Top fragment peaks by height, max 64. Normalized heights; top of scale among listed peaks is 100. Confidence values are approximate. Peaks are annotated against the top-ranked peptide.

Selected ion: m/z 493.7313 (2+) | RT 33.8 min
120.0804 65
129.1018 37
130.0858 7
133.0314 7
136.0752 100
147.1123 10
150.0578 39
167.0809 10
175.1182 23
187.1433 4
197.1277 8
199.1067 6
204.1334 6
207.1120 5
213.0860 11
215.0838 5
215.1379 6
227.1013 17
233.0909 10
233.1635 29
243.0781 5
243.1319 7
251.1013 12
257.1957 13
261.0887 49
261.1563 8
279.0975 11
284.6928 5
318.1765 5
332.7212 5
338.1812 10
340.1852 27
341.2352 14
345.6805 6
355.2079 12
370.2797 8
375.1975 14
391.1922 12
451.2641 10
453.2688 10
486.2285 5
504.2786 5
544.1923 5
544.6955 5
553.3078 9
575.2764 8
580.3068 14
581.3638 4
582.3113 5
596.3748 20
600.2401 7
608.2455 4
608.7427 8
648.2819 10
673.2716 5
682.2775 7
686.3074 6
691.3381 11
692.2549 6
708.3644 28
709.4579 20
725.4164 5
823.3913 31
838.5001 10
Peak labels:
136.08 immonium Y
175.12 y(1)
251.10 a(2)
261.09 b(2)-H2O
279.10 b(2)
338.18 y(2)
345.68 y(5)-H2O²⁺
451.26 y(3)
580.31 y(4)
691.34 y(5)-NH3
708.36 y(5)
823.39 y(6)
Best match: YDQELYR
Reliability: 99%
Modified residues: none; Molecular formula: C44H63N11O15; Precursor error: -2.5 ppm; Share of listed intensity explained: 34%; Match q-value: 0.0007; Protein match: Ryanodine receptor 1 (Ryr1, E9PZQ0); Protein positions: 2692-2698; Observed mass: 985.448 Da

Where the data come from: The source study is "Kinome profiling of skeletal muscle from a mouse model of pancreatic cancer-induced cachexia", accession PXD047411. The sample was sourced from Mus musculus. Digestion protease: trypsin. Spectra were recorded on Q Exactive HF using HCD fragmentation.